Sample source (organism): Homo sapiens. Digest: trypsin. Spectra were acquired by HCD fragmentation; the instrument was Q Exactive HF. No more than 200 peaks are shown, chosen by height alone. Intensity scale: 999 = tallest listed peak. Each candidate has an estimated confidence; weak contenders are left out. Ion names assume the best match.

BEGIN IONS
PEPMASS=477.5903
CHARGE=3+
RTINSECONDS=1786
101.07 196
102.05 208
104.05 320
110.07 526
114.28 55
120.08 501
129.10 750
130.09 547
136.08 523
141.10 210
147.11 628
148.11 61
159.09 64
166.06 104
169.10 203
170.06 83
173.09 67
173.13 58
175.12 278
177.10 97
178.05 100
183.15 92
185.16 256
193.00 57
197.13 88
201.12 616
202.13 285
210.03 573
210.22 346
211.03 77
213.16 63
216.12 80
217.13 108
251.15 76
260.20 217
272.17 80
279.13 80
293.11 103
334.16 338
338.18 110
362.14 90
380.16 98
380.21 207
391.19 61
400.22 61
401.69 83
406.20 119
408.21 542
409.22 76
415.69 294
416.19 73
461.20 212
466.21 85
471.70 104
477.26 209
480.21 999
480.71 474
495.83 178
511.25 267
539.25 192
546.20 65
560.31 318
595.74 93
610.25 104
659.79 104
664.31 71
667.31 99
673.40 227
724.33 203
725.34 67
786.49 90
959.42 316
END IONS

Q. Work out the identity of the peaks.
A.
| m/z | ion |
|---|---|
| 147.11 | y1 |
| 260.20 | y2 |
| 408.21 | b3 |
| 539.25 | b4 |
| 667.31 | b5 |
| 334.16 | b5^2 |
| 415.69 | b6^2 |
| 959.42 | b7 |
| 480.21 | b7^2 |
| 129.10 | y1-18 |
| 130.09 | y1-17 |
| 391.19 | b3-17 |
| 471.70 | b7-17^2 |
| 380.21 | a3 |
| 185.16 | internal-IV-28 |
| 213.16 | internal-IV |
| 293.11 | internal-YE |
| 406.20 | internal-YEI |
| 101.07 | Imm-Q |
| 102.05 | Imm-E |
| 104.05 | Imm-M |
| 110.07 | Imm-H |
| 136.08 | Imm-Y |
| 148.11 | y1 13C |
| 409.22 | b3 13C |
| 416.19 | b6^2 13C |
| 480.71 | b7^2 13C |

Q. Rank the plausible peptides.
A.
* RNHMQYEIVIK - 99%

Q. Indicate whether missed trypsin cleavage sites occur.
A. After R1; 1 in total.

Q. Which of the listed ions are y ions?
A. y1 and y2.

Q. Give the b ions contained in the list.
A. b3, b4, b5, b6 and b7.

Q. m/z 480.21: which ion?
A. The peak at m/z 480.21 belongs to b7^2, i.e. the first 7 residues (RNHMQYE), charge 2+.